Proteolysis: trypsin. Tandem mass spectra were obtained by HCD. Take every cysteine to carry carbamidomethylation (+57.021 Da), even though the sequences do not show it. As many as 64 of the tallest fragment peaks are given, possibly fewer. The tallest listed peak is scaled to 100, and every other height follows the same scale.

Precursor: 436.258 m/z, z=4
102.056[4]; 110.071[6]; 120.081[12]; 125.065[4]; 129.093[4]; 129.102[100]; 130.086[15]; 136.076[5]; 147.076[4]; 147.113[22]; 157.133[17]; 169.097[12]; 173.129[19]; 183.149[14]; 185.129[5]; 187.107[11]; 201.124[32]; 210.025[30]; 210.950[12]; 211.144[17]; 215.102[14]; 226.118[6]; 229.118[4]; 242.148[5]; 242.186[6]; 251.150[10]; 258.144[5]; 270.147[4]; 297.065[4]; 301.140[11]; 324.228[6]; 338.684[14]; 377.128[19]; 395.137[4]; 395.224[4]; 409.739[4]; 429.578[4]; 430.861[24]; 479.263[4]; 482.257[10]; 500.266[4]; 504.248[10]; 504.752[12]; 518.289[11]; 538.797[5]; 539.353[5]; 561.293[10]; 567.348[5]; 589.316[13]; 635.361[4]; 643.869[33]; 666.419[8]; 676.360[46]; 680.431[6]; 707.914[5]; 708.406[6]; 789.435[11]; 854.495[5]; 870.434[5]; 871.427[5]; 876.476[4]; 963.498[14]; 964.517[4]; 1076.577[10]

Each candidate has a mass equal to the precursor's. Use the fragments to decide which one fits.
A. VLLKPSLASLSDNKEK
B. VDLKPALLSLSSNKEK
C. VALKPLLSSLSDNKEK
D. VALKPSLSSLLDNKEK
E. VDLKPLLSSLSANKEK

Final answer: E, VDLKPLLSSLSANKEK. Per candidate, the matched b and y ions number 2 for A, 6 for B, 3 for C, 2 for D and 16 for E.

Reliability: very high
Explained peaks:
* 102.056 = immonium E
* 129.102 = y(1)-H2O
* 130.086 = y(1)-NH3
* 147.113 = y(1)
* 187.107 = a(2)
* 215.102 = b(2)
* 258.144 = y(2)-H2O
* 324.228 = internal-PLL
* 338.684 = y(6)++
* 395.224 = y(7)++
* 429.578 = y(12)+++
* 482.257 = y(9)++
* 518.289 = y(4)
* 538.797 = y(10)++
* 635.361 = y(12)-NH3++
* 643.869 = y(12)++
* 666.419 = b(6)
* 676.360 = y(6)
* 707.914 = y(13)++
* 789.435 = y(7)
* 876.476 = y(8)
* 963.498 = y(9)
* 1076.577 = y(10)